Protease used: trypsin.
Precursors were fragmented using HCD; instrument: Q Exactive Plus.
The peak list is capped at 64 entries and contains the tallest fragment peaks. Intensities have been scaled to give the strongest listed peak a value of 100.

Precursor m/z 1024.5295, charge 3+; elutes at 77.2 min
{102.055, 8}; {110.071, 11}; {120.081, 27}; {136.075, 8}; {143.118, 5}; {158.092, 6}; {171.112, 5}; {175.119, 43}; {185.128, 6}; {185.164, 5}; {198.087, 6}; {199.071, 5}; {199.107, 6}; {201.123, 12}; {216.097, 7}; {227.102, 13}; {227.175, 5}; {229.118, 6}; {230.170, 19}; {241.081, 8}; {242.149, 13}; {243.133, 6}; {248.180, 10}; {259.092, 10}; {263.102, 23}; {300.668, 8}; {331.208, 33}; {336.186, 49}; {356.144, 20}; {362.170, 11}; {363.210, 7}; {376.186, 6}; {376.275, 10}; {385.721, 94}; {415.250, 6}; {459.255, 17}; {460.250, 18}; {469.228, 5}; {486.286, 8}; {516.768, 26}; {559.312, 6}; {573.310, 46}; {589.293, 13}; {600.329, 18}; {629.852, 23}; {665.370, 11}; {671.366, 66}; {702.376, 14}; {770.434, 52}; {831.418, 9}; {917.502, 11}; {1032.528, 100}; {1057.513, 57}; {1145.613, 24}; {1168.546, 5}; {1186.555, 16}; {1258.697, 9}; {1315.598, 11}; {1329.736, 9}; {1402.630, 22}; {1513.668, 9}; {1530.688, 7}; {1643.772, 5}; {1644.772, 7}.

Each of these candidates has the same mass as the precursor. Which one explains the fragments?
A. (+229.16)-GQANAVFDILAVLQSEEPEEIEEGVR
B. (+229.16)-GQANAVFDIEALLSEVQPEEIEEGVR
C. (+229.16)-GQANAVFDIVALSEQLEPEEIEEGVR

Choice A, (+229.16)-GQANAVFDILAVLQSEEPEEIEEGVR.

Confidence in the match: firm, 99%
Marked peaks: 175.12 (y1 +R); 331.21 (y3 +GV); 460.25 (y4 +E); 589.29 (y5 +E); 702.38 (y6 +I); 831.42 (y7 +E); 1057.51 (y9 +PE); 1186.56 (y10 +E); 1315.60 (y11 +E); 1402.63 (y12 +S); 1530.69 (y13 +Q); 1643.77 (y14 +L); 415.25 (b2 +(+229.16)-GQ); 486.29 (b3 +A); 600.33 (b4 +N); 671.37 (b5 +A); 770.43 (b6 +V); 917.50 (b7 +F); 1032.53 (b8 +D); 1145.61 (b9 +I); 1258.70 (b10 +L); 1329.74 (b11 +A); 158.09 (y1-17); 1168.55 (y10-18); 1513.67 (y13-17); 143.12 (int(AV-28)); 171.11 (int(AV)); 185.13 (int(LA)); 198.09 (int(QS-18)); 199.11 (int(EP-28)); 201.12 (int(DI-28)); 216.10 (int(QS)); 227.10 (int(EP)); 227.18 (int(IL)); 229.12 (int(DI)); 241.08 (int(EE-18)); 242.15 (int(LQ)); 243.13 (int(EI)); 259.09 (int(EE)); 263.10 (int(FD)); 356.14 (int(EEP)); 362.17 (int(VFD)); 376.19 (int(FDI)); 469.23 (int(PEEI)); 102.06 (imm E); 120.08 (imm F); 230.17 (cleaved tag); 1644.77 (y14 isotope)